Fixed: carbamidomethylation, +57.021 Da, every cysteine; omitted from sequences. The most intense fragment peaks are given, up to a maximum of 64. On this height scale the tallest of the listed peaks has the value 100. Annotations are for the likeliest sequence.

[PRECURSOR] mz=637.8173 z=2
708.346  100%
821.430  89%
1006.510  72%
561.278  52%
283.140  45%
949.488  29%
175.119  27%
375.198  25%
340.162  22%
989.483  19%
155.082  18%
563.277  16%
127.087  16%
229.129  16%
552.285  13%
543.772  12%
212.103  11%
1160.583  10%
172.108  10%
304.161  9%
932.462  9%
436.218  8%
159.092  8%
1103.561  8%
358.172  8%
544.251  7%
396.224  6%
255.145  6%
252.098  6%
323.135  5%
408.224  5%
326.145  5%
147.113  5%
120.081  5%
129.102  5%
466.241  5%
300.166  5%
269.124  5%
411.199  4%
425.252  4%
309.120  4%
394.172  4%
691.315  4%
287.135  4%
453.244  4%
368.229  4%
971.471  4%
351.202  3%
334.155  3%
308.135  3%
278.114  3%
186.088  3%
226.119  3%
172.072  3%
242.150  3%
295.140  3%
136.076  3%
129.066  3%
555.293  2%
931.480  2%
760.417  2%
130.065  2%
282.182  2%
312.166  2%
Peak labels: imm. F (120.081); int(GP-CO) (127.087); int(GP) (155.082); imm. W (159.092); b2 (172.072); y1 (175.119); int(GQ) (186.088); int(GPG) (212.103); int(QL) (242.150); b3 (269.124); int(PGQ) (283.140); y2-NH3 (287.135); y2 (304.161); b4-H2O (308.135); b4 (326.145); int(FW) (334.155); int(GPGQ) (340.162); y3-NH3 (358.172); y3 (375.198); int(PGQL) (396.224); y7-H2O(2+) (466.241); y9-NH3(2+) (543.772); y4-NH3 (544.251); y9(2+) (552.285); y4 (561.278); y5-NH3 (691.315); y5 (708.346); y6 (821.430); y7-H2O (931.480); y7-NH3 (932.462); y7 (949.488); b9 (971.471); y8-NH3 (989.483); y8 (1006.510); y9 (1103.561); y10 (1160.583)
Best match: [Carbamyl]-AGPGQLFWAER
Match confidence: very high, 99%
Modified residues: carbamylation on the N-terminus | Chemical formula: C58H83N17O16 | Source protein: RAS protein activator like-3 (RASAL3, Q86YV0) | Residues: 344-354 | Organism: Homo sapiens | Measured neutral mass: 1273.620 Da

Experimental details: Organism(s): Homo sapiens. Sample conditions: clinical group: histologically normal; time: adult; material: CD4+ T cells; extract: basic reversed-phase peptide fractionation; method: basic reversed-phase fractionation, LTQ Orbitrap Elite; fraction: 21. Proteolysis was carried out with trypsin. Which fragmentation method? HCD.